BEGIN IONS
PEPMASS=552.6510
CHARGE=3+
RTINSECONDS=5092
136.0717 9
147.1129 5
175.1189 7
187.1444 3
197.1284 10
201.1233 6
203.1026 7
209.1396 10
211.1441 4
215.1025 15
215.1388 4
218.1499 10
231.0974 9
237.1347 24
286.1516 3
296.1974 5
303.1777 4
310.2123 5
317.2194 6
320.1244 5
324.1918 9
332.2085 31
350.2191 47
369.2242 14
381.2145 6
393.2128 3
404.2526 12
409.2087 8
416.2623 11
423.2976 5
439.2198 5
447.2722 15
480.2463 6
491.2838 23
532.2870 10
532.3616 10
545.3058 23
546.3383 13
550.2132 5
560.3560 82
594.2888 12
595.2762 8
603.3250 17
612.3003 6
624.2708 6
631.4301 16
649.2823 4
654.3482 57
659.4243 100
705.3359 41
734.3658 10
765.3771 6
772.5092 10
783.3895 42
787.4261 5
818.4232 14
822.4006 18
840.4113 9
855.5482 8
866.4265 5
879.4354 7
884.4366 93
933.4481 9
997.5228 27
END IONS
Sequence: HVLPLVITEYSSVAK
Confidence in the match: almost certain
Calculated mass: 1654.9294 Da
Share of listed intensity explained: 68%
Bonds covered: 13 of 14
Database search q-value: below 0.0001
Order not fixed by the main ion series: H1-V2
Marked peaks: y(1)+ at 147.1129, int IT-CO at 187.1444, int IT-H2O at 197.1284, y(2)-NH3+ at 201.1233, int TE-CO at 203.1026, a(2)+ at 209.1396, int LP at 211.1441, int IT at 215.1388, y(2)+ at 218.1499, int TE at 231.0974, b(2)+ at 237.1347, int VLP at 310.2123, y(3)+ at 317.2194, b(3)-H2O+ at 332.2085, b(3)+ at 350.2191, y(4)+ at 404.2526, int VLPL at 423.2976, b(4)+ at 447.2722, y(5)+ at 491.2838, a(5)+ at 532.3616, b(5)+ at 560.3560, a(6)+ at 631.4301, y(6)+ at 654.3482, b(6)+ at 659.4243, y(7)-H2O+ at 765.3771, b(7)+ at 772.5092, y(7)+ at 783.3895, b(8)-H2O+ at 855.5482, y(8)-H2O+ at 866.4265, y(8)+ at 884.4366, y(9)+ at 997.5228
Apparently also in the isolation window: TM(ox)VEFLGQMAYPPR [z=3] - y(1)+ at 175.1189, y(3)+ at 369.2242, y(4)+ at 532.2870, y(5)+ at 603.3250, b(5)+ at 624.2708, y(6)+ at 734.3658

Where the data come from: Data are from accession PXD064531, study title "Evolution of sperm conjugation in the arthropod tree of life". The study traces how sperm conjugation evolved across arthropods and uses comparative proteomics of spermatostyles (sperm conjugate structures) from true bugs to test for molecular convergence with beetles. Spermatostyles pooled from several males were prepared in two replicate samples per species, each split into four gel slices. Sample details: organism: Cuerna striata; material: spermatostyles (pooled from several males); extract: SDS-PAGE gel slice, in-gel tryptic digest; fraction: gel slice 2. Digestion protease: trypsin. The instrument in this experiment was Orbitrap Fusion Lumos.